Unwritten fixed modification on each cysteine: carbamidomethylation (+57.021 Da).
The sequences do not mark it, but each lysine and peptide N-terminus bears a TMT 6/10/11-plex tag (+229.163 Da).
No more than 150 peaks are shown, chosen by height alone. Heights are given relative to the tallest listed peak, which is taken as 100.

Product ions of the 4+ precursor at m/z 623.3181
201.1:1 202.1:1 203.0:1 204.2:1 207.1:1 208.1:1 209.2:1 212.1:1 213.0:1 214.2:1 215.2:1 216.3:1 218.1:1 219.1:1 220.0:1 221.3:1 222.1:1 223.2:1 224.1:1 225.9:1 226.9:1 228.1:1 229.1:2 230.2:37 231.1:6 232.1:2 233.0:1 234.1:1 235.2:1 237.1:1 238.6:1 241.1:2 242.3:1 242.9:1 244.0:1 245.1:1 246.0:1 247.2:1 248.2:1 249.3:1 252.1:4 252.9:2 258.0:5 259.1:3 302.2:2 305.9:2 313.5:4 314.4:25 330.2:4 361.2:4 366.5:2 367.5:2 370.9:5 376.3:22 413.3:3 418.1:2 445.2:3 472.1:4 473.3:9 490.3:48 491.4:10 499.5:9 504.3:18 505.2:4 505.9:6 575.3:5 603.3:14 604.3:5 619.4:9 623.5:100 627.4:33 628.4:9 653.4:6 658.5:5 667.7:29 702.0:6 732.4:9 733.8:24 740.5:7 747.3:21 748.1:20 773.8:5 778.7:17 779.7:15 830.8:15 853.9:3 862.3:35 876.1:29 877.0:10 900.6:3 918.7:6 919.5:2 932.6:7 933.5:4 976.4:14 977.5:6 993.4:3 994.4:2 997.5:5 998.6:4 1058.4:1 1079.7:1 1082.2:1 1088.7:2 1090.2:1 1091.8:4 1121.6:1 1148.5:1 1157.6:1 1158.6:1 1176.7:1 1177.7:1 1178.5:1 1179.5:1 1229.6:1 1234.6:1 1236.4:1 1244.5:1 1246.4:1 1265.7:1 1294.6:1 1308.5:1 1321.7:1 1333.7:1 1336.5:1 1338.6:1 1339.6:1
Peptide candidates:
1. GGCVEEDKCPCIHNK, very strong
Precursor mass error: -0.0 ppm
Matched intensity: 46%
Protein match: Mucin-2 (Muc2, Q80Z19)
Protein positions: 810-824
Fragment annotation: y(3)(2+) 314.4, y(4)(2+) 370.9, y(1) 376.3, y(2)-NH3 473.3, y(2) 490.3, y(2) iso1 491.4, y(6)(2+) 499.5, b(3) 504.3, b(3) iso1 505.2, y(8)(3+) 505.9, a(4) 575.3, b(4) 603.3, b(4) iso1 604.3, y(3) 627.4, y(3) iso1 628.4, b(8)-H2O(2+) 658.5, b(8)(2+) or b(13)(3+) 667.7, b(5) 732.4, y(4) 740.5, b(9)(2+) 747.3, b(11)(2+) 876.1, y(5) 900.6, b(12)(2+) 932.6, b(7) 976.4, b(7) iso1 977.5, y(6) 997.5

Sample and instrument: Sampled organism(s): Mus musculus. Digestion: trypsin. Instrument for these spectra: Orbitrap Eclipse. Fragment masses are of low resolution, good to about 0.5 m/z.